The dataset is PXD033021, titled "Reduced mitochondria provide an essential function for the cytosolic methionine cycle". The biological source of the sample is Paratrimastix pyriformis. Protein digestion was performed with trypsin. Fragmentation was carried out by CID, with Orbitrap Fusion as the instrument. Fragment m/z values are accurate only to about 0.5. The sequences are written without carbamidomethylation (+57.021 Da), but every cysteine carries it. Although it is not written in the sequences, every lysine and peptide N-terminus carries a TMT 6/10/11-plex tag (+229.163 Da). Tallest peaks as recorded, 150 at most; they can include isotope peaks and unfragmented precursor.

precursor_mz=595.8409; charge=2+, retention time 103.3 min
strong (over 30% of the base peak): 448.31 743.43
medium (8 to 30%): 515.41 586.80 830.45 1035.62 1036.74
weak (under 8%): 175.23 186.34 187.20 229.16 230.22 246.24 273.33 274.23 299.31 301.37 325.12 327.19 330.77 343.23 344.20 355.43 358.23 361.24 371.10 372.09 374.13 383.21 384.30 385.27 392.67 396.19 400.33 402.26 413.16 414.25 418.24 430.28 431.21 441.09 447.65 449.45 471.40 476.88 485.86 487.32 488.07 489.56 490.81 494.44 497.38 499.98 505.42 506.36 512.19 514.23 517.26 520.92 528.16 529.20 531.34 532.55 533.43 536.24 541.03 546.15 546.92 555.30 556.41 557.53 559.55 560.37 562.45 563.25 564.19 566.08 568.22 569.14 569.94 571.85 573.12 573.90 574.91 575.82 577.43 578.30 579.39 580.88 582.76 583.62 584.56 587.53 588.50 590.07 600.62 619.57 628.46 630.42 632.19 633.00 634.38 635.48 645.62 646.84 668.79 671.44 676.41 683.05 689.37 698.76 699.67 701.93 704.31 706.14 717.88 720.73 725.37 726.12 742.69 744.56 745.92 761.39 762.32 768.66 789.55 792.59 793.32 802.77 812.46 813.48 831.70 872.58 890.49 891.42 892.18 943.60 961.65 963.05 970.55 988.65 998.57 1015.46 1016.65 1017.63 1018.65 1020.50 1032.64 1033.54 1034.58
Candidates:
#1 ATLLDSWR (prob. 99%)
Modified residues: only the fixed ones | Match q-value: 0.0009 | From protein: Uncharacterized protein (PAPYR_11591, A0ABQ8U3E5) | Precursor neutral mass: 1189.667 Da | Order not fixed by the main ion series: none
Fragment assignments: {"175.23": "y1", "301.37": "b1", "344.20": "y2-NH3", "361.24": "y2", "402.26": "b2", "431.21": "y3-NH3", "448.31": "y3", "449.45": "y3 isotope", "515.41": "b3", "563.25": "y4", "564.19": "y4 isotope", "586.80": "precursor-H2O++", "628.46": "b4", "676.41": "y5", "743.43": "b5", "744.56": "b5 isotope", "789.55": "y6", "812.46": "b6-H2O", "813.48": "b6-H2O isotope", "830.45": "b6", "890.49": "y7", "891.42": "y7 isotope", "988.65": "a7", "998.57": "b7-H2O", "1016.65": "b7", "1017.63": "b7 isotope"}